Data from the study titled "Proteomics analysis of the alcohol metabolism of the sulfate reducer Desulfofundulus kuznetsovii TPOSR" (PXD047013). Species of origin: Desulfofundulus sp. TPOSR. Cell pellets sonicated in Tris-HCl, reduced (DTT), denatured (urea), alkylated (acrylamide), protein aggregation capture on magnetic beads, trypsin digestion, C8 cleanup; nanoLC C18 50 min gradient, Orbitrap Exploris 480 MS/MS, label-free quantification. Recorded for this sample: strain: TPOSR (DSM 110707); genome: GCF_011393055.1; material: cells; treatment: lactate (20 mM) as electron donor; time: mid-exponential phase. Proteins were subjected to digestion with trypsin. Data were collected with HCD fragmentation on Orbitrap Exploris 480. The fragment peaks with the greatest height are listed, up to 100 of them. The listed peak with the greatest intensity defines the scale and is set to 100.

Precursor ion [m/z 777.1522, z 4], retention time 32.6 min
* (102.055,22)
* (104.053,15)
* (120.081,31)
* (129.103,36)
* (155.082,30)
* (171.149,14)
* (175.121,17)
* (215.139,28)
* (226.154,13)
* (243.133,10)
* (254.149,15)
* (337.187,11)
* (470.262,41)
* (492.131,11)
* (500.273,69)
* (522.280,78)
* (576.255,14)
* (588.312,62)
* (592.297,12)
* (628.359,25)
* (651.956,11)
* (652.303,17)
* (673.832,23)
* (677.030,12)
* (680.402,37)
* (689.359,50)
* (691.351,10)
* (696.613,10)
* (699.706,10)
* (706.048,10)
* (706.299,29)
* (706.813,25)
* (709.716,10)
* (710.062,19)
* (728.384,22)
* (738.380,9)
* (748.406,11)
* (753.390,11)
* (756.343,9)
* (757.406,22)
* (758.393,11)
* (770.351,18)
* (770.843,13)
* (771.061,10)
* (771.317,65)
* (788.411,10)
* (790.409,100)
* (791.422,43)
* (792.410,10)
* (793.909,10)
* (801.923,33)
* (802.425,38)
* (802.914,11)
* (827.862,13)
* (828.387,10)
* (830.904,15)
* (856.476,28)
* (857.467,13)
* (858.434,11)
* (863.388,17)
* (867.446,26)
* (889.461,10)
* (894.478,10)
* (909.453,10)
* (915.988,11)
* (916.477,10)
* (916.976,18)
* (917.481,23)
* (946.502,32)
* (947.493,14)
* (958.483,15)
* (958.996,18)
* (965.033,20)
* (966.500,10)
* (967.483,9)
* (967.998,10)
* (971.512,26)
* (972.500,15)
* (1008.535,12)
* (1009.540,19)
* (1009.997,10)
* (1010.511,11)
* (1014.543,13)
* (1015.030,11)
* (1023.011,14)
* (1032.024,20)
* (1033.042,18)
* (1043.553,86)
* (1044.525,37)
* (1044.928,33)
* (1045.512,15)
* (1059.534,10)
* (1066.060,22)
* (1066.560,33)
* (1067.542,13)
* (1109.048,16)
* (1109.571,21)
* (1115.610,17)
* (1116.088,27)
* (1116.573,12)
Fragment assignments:
175.121	y1 +R
588.312	y5
689.359	y6 +T
790.409	y7 +T
946.502	y9 +GV
1043.553	y10 +P
522.280	y10 2+
728.384	b12 2+
801.923	b13 2+ +F
867.446	b14 2+ +M
916.976	b15 2+ +V
1032.024	b17 2+ +TE
1109.048	b19 2+ +PG
858.434	b14-H2O 2+
958.483	b16-H2O 2+
958.996	b16-NH3 2+
1023.011	b17-H2O 2+
254.149	internal PGV
102.055	Imm-E
104.053	Imm-M
120.081	Imm-F
802.425	b13 2+ 13C
917.481	b15 2+ 13C
Peptide: MNKILEVDRENLFMVTEPGVTTGEVQR (probable)
Explained intensity: 35%; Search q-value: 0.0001